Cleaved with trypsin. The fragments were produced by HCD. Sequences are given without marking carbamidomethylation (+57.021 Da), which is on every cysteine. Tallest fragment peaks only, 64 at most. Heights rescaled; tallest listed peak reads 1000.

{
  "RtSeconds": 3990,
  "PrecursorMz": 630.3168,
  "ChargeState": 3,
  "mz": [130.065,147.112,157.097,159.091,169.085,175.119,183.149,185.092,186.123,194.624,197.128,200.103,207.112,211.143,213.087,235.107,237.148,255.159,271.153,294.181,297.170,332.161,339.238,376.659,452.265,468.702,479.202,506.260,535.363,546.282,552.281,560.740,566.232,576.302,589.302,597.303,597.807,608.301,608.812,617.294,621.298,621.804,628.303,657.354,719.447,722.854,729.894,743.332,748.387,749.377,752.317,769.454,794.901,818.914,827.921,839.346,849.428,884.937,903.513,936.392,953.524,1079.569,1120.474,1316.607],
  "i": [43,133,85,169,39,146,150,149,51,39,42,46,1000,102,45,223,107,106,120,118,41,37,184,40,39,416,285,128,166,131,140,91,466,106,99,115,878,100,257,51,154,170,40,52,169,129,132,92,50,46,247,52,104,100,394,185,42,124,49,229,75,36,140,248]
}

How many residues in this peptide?
Length: 17 residues.

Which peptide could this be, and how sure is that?
SFPIKPVPSPSWSGSCR (near certain, 99%)

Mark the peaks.
157.097 = int. PS-CO; 159.091 = W immonium; 175.119 = y1; 183.149 = int. PI-CO; 185.092 = int. PS; 197.128 = int. PV; 207.112 = a2; 211.143 = int. PI; 235.107 = b2; 294.181 = int. PVP; 332.161 = b3; 339.238 = int. PIK; 376.659 = y6(2+); 468.702 = y8(2+); 479.202 = y4; 535.363 = int. PIKPV; 552.281 = y15(3+); 560.740 = y10(2+); 566.232 = y5; 722.854 = y13(2+); 752.317 = y6; 769.454 = b7; 818.914 = y15-H2O(2+); 827.921 = y15(2+); 839.346 = y7; 936.392 = y8; 1120.474 = y10; 1316.607 = y12